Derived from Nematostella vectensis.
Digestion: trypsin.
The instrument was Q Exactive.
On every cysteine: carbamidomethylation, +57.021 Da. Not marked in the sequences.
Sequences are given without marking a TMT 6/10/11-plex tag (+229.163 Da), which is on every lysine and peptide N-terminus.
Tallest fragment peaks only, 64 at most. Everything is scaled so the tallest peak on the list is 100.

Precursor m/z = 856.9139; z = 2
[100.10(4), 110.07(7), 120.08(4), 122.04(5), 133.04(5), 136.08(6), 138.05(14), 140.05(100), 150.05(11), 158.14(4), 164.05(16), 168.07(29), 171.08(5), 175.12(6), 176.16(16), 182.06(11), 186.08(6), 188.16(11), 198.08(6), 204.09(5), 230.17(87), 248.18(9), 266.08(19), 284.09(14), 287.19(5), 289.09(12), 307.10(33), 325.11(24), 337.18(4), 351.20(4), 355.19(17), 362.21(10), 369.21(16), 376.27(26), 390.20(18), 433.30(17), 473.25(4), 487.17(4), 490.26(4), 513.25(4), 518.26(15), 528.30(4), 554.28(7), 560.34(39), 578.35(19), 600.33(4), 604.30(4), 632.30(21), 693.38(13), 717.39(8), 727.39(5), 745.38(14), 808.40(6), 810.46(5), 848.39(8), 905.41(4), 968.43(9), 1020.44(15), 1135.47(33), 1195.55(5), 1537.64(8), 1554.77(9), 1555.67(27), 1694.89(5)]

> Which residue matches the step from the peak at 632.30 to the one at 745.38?
The step is 113.08; leucine or isoleucine (L/I) has residue mass 113.08 and matches it.

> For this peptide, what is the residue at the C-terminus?
Lysine [K].

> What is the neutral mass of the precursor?
1711.813 Da; that is (m/z − 1.00728) times 2.

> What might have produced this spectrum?
CQNICDDW[+15.9949]K (0.90)

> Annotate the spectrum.
376.27: y1, 578.35: y2, 693.38: y3, 808.40: y4, 968.43: y5, 1195.55: y7, 390.20: b1, 518.26: b2, 632.30: b3, 745.38: b4, 905.41: b5, 1020.44: b6, 1135.47: b7, 560.34: y2-18, 362.21: a1, 490.26: a2, 604.30: a3, 717.39: a4, 848.39: p-17^2, 133.04: immonium C(cam), 230.17: cleaved tag

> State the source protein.
Alpha actinin (NEMVEDRAFT_v1g206855, A7S4X0), residues 472 to 480 (other genes whose proteins hold it: 1).

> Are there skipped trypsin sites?
No, none.

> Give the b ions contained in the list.
b1, b2, b3, b4, b5, b6 and b7.

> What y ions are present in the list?
y1, y2, y3, y4, y5 and y7.